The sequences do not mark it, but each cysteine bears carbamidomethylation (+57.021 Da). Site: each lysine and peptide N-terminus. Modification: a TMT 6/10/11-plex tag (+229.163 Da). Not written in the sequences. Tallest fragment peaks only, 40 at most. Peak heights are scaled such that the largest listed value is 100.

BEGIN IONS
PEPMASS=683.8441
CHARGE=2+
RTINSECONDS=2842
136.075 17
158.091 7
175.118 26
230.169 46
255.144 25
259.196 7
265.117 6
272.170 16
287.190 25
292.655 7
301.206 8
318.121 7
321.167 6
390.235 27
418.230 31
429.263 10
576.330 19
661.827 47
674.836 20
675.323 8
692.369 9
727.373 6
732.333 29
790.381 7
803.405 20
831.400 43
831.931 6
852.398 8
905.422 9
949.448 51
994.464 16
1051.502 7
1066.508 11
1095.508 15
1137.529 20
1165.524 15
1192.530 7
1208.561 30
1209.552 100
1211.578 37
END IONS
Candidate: GMPCGVYTPR
Confidence in the match: confident, 99%
Also possible: none
Precursor mass error: +0.0 ppm
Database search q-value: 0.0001
Species: Felis catus
Order not shown by the fragments: none
Labelled peaks:
| m/z | ion |
|---|---|
| 175.118 | y1 |
| 272.170 | y2 |
| 692.369 | y6 |
| 852.398 | y7 |
| 949.448 | y8 |
| 287.190 | b1 |
| 418.230 | b2 |
| 732.333 | b5 |
| 831.400 | b6 |
| 994.464 | b7 |
| 1095.508 | b8 |
| 158.091 | y1-17 |
| 255.144 | y2-17 |
| 259.196 | a1 |
| 390.235 | a2 |
| 803.405 | a6 |
| 674.836 | prec-18^2 |
| 265.117 | int. YT |
| 136.075 | imm Y |
| 230.169 | tag ion |

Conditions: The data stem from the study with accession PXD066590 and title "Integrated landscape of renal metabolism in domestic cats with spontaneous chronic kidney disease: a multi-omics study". The origin of the sample is Felis catus. Proteins were proteolysed with trypsin. Which instrument? Orbitrap Fusion Lumos.